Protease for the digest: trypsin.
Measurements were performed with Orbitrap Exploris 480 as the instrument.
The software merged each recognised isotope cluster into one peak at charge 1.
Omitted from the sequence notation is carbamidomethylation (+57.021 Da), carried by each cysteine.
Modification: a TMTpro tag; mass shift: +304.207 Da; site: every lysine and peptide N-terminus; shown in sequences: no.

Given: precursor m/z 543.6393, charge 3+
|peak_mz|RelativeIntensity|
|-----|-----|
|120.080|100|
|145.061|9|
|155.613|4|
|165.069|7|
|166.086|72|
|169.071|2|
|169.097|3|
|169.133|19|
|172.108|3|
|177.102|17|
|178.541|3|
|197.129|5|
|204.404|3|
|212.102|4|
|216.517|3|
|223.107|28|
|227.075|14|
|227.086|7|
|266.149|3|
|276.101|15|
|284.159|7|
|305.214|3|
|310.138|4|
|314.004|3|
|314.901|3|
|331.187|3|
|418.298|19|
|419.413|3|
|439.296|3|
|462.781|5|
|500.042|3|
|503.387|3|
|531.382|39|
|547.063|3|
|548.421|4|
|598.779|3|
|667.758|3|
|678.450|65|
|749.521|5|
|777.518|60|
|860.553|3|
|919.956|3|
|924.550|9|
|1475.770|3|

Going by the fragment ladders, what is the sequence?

The precursor ion (m/z 543.6393, charge 3+) has a neutral mass of 1627.896 Da.

The y ions, taken from the C-terminus, build up from water plus a proton (19.018):
y1 166.086: +147.068 = F
y2 223.107: +57.021 = G
y3 310.138: +87.031 = S
What remains between the final y ion and the whole peptide (MH+)? 1318.77 = an unassigned stretch

The b ladder begins at 1.007 (a proton) and is read from the N-terminus:
b1 418.298: +417.291 = L/I with the terminal +304.21
b2 531.382: +113.084 = L/I
b3 678.450: +147.068 = F
b4 777.518: +99.068 = V
b5 924.550: +147.032 = M(+15.99)

Between the cleavages of b 924.550 and y 310.138, by the precursor mass: 395.22 = an unassigned stretch

Partial sequence: LLFVM[Oxidation](395.22 Da)SGF. L stands for leucine or isoleucine, which have the same mass.

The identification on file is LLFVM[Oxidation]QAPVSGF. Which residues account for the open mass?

395.22 = QAPV (calculated 395.217)
The peptide's calculated mass is 1627.897 Da.

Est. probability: 0.99
Marked peaks: 120.08 (imm. F) | 166.09 (y1) | 678.45 (b3) | 777.52 (b4) | 531.38 (b2) | 223.11 (y2) | 418.30 (b1) | 169.13 (internal PV-CO) | 276.10 (internal M[Oxidation]Q) | 924.55 (b5) | 145.06 (internal SG) | 284.16 (internal PVS) | 197.13 (internal PV) | 749.52 (a4) | 310.14 (y3) | 169.10 (internal AP) | 860.55 (b5-CH4SO) | 305.21 (cleaved tag) | 503.39 (a2) | 266.15 (internal PVS-H2O)